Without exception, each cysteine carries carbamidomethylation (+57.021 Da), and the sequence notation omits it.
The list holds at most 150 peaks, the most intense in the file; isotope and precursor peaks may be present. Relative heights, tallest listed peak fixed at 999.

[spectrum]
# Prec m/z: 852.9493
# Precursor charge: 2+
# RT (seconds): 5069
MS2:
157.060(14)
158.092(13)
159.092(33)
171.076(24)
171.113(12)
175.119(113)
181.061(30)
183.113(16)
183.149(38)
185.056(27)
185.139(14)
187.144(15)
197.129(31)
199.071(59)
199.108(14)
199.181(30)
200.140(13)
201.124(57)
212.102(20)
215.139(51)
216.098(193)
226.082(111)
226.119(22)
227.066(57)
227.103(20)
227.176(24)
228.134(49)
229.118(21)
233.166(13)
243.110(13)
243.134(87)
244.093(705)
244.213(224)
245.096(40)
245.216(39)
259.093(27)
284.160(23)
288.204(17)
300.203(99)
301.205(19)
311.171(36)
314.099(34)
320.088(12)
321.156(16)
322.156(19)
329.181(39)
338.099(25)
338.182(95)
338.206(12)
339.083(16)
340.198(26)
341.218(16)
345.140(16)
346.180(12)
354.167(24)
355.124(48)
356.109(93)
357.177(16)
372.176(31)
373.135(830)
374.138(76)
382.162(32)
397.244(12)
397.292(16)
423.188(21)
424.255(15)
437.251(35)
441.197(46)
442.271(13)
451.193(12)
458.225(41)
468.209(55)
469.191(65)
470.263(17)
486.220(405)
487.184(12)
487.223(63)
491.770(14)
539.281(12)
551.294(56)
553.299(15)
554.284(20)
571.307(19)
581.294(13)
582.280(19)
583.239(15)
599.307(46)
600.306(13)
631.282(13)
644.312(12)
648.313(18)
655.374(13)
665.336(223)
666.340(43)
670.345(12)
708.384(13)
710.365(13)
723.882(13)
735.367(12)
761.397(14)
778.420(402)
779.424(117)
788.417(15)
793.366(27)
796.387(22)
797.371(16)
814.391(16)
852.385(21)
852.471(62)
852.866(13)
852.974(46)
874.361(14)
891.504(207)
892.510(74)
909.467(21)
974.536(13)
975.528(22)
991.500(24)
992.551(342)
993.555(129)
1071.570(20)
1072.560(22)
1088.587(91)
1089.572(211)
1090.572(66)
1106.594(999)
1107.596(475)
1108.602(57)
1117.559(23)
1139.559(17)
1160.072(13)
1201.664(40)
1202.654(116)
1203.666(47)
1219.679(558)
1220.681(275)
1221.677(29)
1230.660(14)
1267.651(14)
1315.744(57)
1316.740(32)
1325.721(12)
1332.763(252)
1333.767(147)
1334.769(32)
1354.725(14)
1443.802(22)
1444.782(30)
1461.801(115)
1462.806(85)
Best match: NEELINTILNNVYR [confident, 99%]
Modified residues: none
Monoisotopic mass: 1703.8842 Da
Error: -0.1 ppm
Intensity explained: 84%
Bonds covered: 12 of 13
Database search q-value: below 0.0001
Taxon: Entamoeba histolytica
Neutral mass: 1703.884 Da
Residues whose order the peaks leave open: N1-E2
Peaks accounted for:
1106.594 → y9
373.135 → b3
244.093 → b2
1219.679 → y10
1107.596 → y9+i
486.220 → b4
778.420 → y6
992.551 → y8
1220.681 → y10+i
1332.763 → y11
665.336 → y5
1089.572 → y9-NH3
891.504 → y7
216.098 → a2
1333.767 → y11+i
993.555 → y8+i
779.424 → y6+i
1202.654 → y10-NH3
1461.801 → y12
175.119 → y1
226.082 → b2-H2O
338.182 → y2
356.109 → b3-NH3
1088.587 → y9-H2O
243.134 → internal EL
1462.806 → y12+i
374.138 → b3+i
892.510 → y7+i
1090.572 → y9-NH3+i
469.191 → b4-NH3
487.223 → b4+i
227.066 → b2-NH3
1108.602 → y9+2i
1315.744 → y11-NH3
551.294 → y4
468.209 → b4-H2O
215.139 → internal TI
228.134 → internal IN
355.124 → b3-H2O
1203.666 → y10-NH3+i
599.307 → b5
666.340 → y5+i
458.225 → a4
1201.664 → y10-H2O
245.096 → b2+i
329.181 → internal INT
311.171 → internal INT-H2O
437.251 → y3
1316.740 → y11-NH3+i
1334.769 → y11+2i
372.176 → internal EEL
197.129 → internal TI-H2O
199.181 → internal LI-CO
1444.782 → y12-NH3
1221.677 → y10+2i
259.093 → internal EE
227.176 → internal LI
354.167 → internal EEL-H2O
796.387 → b7-H2O
975.528 → y8-NH3
1443.802 → y12-H2O
909.467 → b8-H2O
582.280 → b5-NH3
571.307 → a5
648.313 → y5-NH3
470.263 → internal ELIN
814.391 → b7
341.218 → internal LIN
797.371 → b7-NH3
321.156 → y2-NH3
345.140 → a3
187.144 → internal TI-CO
761.397 → y6-NH3
974.536 → y8-H2O
600.306 → b5+i
581.294 → b5-H2O
200.140 → internal IN-CO
158.092 → y1-NH3

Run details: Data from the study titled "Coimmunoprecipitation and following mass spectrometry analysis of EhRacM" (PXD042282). Sample species: Entamoeba histolytica HM-1:IMSS. The study asks which proteins bind the Rho small GTPase EhRacM, a negative regulator of macropinocytosis in Entamoeba histolytica. HA-tagged EhRacM and an empty HA vector (mock) were expressed in trophozoites, crosslinked, and immunoprecipitated with anti-HA. Three independent co-IP pairs were analysed by shotgun proteomics. Protein digestion was performed with trypsin. Acquired on Orbitrap Fusion Lumos.